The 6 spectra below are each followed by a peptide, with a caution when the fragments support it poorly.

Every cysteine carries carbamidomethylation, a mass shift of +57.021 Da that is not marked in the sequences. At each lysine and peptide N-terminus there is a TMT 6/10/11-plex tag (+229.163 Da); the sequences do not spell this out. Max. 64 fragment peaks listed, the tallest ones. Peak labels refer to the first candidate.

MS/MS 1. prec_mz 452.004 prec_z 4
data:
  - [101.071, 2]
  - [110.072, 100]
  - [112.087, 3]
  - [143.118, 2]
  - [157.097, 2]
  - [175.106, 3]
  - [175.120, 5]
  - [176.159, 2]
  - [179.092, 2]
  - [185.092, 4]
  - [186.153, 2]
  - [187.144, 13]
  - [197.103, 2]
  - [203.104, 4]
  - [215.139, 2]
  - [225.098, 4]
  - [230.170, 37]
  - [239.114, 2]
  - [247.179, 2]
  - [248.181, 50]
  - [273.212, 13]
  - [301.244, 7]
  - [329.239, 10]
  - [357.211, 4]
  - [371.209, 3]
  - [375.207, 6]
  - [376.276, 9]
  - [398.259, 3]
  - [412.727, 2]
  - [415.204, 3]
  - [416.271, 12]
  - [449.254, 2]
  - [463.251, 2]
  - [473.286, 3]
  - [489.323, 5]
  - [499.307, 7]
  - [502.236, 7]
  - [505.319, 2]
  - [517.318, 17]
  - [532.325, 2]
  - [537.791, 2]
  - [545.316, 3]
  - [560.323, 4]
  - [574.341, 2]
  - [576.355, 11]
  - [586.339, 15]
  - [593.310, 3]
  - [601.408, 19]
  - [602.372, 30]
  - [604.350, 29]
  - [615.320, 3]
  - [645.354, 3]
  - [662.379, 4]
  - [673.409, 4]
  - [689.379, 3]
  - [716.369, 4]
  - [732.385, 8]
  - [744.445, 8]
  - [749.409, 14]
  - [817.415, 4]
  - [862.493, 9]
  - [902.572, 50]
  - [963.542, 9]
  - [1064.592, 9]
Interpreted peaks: y1 +R = 175.12, y5++ = 357.21, y10++ = 645.35, b1 +V = 329.24, b4 +ADF = 662.38, a1 = 301.24, imm Q = 101.07, imm R-NH3 = 112.09, cleaved tag = 230.17
ID: VADFLMQGRVPWR picked at isotope +1
Chance of being right: 0.25
Not ruled out: none

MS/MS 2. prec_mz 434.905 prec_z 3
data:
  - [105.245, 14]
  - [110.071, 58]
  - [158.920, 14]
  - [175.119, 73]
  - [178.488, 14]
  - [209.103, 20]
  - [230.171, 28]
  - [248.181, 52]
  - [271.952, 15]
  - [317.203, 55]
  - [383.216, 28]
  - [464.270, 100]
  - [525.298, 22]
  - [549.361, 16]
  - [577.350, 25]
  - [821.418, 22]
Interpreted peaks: y1 +R = 175.12, y3 +AH = 383.22, b1 +S = 317.20, b2 +F = 464.27, b3 +I = 577.35, b5 +ED = 821.42, a3 = 549.36, int AH = 209.10, imm H = 110.07, cleaved tag = 230.17
ID: SFIEDVAHR
Chance of being right: 0.99
Not ruled out: none

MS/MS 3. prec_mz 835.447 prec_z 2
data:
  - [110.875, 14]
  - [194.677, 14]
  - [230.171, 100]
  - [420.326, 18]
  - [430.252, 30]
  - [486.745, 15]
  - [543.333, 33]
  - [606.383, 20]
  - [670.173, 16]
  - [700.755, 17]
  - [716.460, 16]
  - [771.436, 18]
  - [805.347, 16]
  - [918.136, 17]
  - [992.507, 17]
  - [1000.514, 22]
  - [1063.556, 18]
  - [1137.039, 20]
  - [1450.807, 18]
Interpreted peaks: b2 +EA = 430.25, b3 +I = 543.33, b5 +LD = 771.44, b7 +ND = 1000.51, y3-CH4SO = 606.38, y7-CH4SO = 1063.56, cleaved tag = 230.17
ID: EAILDNDFM(ox)K
Chance of being right: 0.65
Not ruled out: none

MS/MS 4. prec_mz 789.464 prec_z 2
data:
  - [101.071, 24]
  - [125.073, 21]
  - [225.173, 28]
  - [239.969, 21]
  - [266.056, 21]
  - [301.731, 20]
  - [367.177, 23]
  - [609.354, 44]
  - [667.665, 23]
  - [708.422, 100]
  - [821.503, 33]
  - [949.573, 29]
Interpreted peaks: b3 +HLE = 609.35, b4 +V = 708.42, b5 +L = 821.50, b6 +Q = 949.57, imm Q = 101.07
ID: HLEVLQQQLLQ
Chance of being right: 0.75
Not ruled out: none

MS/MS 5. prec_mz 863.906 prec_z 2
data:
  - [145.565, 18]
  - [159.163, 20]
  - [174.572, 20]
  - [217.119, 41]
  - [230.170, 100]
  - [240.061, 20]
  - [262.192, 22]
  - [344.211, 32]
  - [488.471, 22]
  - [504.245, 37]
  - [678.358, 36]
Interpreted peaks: y2 +PT = 217.12, y6 = 678.36, b1 +N = 344.21, b2 +C = 504.25, cleaved tag = 230.17
ID: NCWETEASFRPT
Chance of being right: 0.85
Not ruled out: none

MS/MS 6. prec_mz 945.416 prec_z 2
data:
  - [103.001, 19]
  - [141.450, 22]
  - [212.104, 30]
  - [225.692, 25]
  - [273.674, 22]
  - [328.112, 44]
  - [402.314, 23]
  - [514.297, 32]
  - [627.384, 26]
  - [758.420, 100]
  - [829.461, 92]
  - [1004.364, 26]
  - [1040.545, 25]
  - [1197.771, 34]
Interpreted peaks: b2 +HF = 514.30, b3 +I = 627.38, b4 +M = 758.42, b5 +A = 829.46, b7 +PN = 1040.55, int PN = 212.10, int PDD = 328.11
ID: HFIMAPNPDDMEED
Chance of being right: 0.90
Not ruled out: none

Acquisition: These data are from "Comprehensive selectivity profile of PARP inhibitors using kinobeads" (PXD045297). Derived from Homo sapiens. Kinobeads competition pull-down with PARP inhibitors (olaparib, talazoparib, niraparib) in a lysate mix of human cell lines and placenta, in a 9-point dose-response with TMT quantification. The aim is to find kinase off-targets of each inhibitor. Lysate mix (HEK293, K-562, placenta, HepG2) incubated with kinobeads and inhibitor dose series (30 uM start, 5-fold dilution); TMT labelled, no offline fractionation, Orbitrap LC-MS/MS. The digestion used trypsin.